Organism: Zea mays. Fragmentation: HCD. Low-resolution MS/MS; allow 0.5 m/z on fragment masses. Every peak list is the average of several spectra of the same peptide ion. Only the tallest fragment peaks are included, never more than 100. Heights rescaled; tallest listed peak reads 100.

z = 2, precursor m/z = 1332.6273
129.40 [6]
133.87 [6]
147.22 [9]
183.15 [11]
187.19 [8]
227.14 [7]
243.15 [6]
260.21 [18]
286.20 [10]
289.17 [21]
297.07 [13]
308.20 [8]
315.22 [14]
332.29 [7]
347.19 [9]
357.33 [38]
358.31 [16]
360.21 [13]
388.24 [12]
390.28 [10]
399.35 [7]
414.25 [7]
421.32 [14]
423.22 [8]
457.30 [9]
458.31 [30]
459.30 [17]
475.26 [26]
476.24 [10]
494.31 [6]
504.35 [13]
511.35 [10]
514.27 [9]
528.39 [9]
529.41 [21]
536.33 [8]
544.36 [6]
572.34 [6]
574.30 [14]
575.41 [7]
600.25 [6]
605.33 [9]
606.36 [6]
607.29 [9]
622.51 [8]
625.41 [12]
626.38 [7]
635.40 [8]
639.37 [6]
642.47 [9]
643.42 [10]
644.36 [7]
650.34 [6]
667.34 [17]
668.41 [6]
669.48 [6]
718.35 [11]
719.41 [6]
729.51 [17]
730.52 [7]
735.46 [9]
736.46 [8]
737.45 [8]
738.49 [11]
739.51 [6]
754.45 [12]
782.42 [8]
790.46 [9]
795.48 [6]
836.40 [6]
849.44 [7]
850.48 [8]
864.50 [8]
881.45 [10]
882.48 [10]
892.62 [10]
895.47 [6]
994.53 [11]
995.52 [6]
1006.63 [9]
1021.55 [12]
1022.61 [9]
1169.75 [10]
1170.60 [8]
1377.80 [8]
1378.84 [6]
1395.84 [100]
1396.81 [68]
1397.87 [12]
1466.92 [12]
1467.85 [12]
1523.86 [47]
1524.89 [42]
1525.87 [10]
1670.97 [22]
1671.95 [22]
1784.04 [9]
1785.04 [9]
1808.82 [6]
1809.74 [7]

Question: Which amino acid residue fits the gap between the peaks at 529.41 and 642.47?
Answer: The step is 113.06; leucine or isoleucine (L/I) has residue mass 113.08 and matches it.

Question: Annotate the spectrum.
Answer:
* 147.22 = y1
* 357.33 = y3
* 458.31 = y4
* 529.41 = y5
* 642.47 = y6
* 729.51 = y7
* 892.62 = y8
* 1006.63 = y9
* 1169.75 = y10
* 1395.84 = y12
* 1466.92 = y13
* 1523.86 = y14
* 1670.97 = y15
* 1784.04 = y16
* 388.24 = b3
* 459.30 = b4
* 574.30 = b5
* 881.45 = b7
* 994.53 = b8
* 511.35 = y5-H2O
* 625.41 = y6-NH3
* 1377.80 = y12-H2O
* 864.50 = b7-NH3
* 360.21 = a3
* 260.21 = b2 or y2
* 575.41 = b5 isotope
* 730.52 = y7 isotope
* 995.52 = b8 isotope
* 1396.81 = y12 isotope
* 1524.89 = y14 isotope
* 1671.95 = y15 isotope
* 1785.04 = y16 isotope

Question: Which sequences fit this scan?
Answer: VC[Carbamidomethyl]QADC[Carbamidomethyl]FLFGAPEYNYSIATPLK
Reliability: 99%
Other candidates: none in contention

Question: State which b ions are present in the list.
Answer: b3, b4, b5, b7 and b8.

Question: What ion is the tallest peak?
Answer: m/z 1395.84 is assigned as y12, that is, the last 12 residues (PEYNYSIATPLK), charge 1+.

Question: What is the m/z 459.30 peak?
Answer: m/z 459.30 is b4: the first 4 residues (VCQA), charge 1+.

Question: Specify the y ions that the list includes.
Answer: y1, y3, y4, y5, y6, y7, y8, y9, y10, y12, y13, y14, y15 and y16.